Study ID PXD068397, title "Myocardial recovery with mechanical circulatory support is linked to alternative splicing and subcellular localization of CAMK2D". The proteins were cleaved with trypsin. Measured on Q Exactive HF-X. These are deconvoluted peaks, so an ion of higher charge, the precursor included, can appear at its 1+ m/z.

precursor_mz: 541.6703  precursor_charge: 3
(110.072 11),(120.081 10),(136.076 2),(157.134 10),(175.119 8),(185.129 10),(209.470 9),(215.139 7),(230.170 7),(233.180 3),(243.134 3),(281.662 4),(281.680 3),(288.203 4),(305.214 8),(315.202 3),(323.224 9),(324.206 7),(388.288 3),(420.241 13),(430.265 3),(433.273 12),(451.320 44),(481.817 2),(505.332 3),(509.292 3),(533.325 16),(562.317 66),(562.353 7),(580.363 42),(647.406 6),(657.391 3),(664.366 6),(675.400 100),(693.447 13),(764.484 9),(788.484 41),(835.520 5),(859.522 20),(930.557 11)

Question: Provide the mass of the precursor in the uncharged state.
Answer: By the relation M = (m/z − 1.00728) × 3, M is 1621.989 Da.

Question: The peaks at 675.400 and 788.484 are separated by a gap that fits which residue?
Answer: They sit 113.084 apart, and that matches leucine or isoleucine (L/I) (residue mass 113.084).

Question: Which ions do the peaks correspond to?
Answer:
| m/z | ion |
|---|---|
| 157.134 | internal LA-CO |
| 185.129 | internal LA |
| 215.139 | internal EI-CO |
| 243.134 | internal EI |
| 281.680 | y2-H2O 2+ |
| 305.214 | tag ion |
| 433.273 | b1 |
| 451.320 | y1 |
| 562.317 | b2 |
| 562.353 | y2-H2O |
| 580.363 | y2 |
| 647.406 | a3 |
| 657.391 | b3-H2O |
| 675.400 | b3 |
| 693.447 | y3 |
| 764.484 | y4 |
| 788.484 | b4 |
| 835.520 | y5 |
| 859.522 | b5 |
| 930.557 | b6 |

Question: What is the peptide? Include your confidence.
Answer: {"[TMTpro]-QEILAALEK[TMTpro]": 0.99}

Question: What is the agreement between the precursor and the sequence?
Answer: -0.6 ppm, based on a calculated m/z of 541.6706.

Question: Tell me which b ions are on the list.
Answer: b1, b2, b3, b4, b5 and b6.

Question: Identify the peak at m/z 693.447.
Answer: At m/z 693.447: y3, corresponding to the last 3 residues (LEK), charge 1+.

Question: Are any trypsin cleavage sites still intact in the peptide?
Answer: There are none.